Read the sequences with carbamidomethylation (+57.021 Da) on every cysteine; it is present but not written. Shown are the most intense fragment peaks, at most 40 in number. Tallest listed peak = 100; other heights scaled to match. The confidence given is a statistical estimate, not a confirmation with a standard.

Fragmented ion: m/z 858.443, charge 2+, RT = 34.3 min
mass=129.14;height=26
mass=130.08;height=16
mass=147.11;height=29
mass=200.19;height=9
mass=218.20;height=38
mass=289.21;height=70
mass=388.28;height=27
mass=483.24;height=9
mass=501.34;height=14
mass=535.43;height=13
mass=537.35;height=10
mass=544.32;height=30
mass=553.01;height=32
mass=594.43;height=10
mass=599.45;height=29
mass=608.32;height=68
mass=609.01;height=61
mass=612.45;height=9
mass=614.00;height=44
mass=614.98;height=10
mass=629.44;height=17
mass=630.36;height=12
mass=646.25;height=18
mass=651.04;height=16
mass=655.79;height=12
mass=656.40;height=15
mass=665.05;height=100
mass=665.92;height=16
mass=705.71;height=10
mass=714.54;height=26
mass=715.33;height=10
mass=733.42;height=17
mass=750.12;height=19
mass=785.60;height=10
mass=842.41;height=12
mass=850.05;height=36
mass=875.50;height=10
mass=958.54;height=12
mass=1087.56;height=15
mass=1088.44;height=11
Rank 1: AAM(+15.99)AERSPQEQLVAAK (confidence 85%); or AAM(+15.99)ADRTPQEQLVAAK (confidence 15%)
Formula: C71H122N22O25S
Theoretical neutral mass: 1714.8672 Da
Bond coverage: 10 of 15
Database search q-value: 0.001
From protein: Polyribonucleotide nucleotidyltransferase (pnp, A0A7Y7QUY1)
Ion assignments (first sequence): 665.05 b12++ | 289.21 y3 | 608.32 b11++ | 614.00 y11++ | 218.20 y2 | 544.32 b10++ | 147.11 y1 | 388.28 y4 | 129.14 y1-H2O | 750.12 b14++ | 646.25 b6 | 733.42 b7 | 629.44 y6 | 1087.56 b10 | 501.34 y5 | 958.54 b9 | 1088.44 b10 isotope | 785.60 b15++ | 200.19 y2-H2O | 612.45 y6-NH3

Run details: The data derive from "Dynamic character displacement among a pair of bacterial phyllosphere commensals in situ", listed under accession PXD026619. Species listed for the study: Rhizobium sp. Leaf68 and Sphingomonas sp. Leaf257. Digest: trypsin. Acquired on Orbitrap Fusion with HCD. Fragment tolerance: 0.5 m/z.